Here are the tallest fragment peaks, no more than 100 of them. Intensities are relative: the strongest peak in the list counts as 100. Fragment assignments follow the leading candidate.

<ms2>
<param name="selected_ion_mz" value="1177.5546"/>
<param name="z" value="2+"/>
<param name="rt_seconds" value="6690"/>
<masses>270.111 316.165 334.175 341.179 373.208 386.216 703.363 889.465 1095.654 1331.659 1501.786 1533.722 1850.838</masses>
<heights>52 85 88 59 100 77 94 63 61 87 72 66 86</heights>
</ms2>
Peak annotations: 316.165 = b3-H2O | 334.175 = b3 | 373.208 = y3 | 703.363 = y7 | 1533.722 = y15 | 1850.838 = y18
Proposed sequence: VSFVASTEGGMDIEEVAASTPEK (low, 60%)

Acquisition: Source organism: Paracoccus denitrificans PD1222. Sample details: strain: PD1222; material: cells; time: mid-exponential phase; extract: SDS lysate, tryptic peptides (SP3). Peptides were generated by digestion with trypsin. Spectrometer: Q Exactive.